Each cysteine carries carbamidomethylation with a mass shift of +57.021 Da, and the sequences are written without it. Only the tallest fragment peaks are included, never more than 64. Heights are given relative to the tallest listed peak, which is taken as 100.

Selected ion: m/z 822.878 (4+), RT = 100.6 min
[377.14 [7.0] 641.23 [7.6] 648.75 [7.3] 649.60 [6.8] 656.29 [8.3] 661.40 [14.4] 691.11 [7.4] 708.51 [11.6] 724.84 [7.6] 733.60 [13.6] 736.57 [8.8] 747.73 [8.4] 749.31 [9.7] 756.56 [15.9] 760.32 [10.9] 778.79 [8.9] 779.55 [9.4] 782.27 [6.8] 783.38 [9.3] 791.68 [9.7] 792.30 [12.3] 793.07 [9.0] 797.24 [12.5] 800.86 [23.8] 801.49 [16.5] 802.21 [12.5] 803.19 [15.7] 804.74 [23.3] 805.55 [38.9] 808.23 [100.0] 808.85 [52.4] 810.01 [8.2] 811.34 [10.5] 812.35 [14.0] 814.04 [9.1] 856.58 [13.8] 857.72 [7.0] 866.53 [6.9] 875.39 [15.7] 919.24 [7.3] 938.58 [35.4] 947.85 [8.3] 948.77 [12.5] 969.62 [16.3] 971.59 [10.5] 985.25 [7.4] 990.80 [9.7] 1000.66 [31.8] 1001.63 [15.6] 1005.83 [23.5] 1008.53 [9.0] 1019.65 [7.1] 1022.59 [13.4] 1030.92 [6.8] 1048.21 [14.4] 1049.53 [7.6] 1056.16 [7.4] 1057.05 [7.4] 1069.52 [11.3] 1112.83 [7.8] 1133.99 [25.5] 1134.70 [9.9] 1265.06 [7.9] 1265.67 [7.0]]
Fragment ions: -
Top candidate: unassigned
Precursor neutral mass: 3287.483 Da

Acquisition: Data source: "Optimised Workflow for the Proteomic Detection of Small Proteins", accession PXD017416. This one is from Bacillus subtilis subsp. subtilis str. 168. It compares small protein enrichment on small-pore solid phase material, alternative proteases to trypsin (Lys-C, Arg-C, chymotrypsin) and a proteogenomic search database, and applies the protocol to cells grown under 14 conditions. The sample: strain: 168 trp+; material: cells; extract: Lys-C digest; method: LTQ Orbitrap Elite, CID. Digestion: trypsin. Frag. method: CID. Expect fragment mass errors of up to 0.5 m/z.